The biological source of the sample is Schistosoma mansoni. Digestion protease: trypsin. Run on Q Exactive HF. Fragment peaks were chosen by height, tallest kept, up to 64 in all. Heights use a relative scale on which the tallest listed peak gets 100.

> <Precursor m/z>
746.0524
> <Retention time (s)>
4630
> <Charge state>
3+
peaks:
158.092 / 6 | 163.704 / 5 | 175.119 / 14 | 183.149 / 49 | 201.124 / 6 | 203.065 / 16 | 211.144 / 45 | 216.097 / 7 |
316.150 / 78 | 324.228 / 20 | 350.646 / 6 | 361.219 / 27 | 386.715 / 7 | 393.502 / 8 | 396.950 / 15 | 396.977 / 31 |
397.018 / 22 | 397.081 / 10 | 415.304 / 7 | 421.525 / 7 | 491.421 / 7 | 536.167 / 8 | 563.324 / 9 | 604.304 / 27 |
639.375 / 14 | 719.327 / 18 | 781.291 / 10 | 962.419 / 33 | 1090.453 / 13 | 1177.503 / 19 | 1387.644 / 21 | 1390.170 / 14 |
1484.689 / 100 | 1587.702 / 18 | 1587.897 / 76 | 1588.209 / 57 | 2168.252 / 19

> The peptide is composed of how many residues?
Residues: 20.

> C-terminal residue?
That is arginine (R).

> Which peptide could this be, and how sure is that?
SDLLPLLPPLSQQDDQDSVR
Est. probability: 0.99
Other candidates: none

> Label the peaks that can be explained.
175.119 y(1), 361.219 y(3), 604.304 y(5), 719.327 y(6), 962.419 y(8), 1177.503 y(10), 1387.644 y(12), 1484.689 y(13), 203.065 b(2), 316.150 b(3), 639.375 b(6), 158.092 y(1)-NH3, 183.149 internal LP-CO, 201.124 internal LS, 211.144 internal LP, 216.097 internal SQ, 324.228 internal LLP

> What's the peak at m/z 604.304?
The peak at m/z 604.304 is y(5): the last 5 residues (QDSVR), charge 1+.

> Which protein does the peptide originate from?
Serine/threonine protein phosphatase 2a regulatory subunit A, putative (G4LUR0), residues 203 to 222.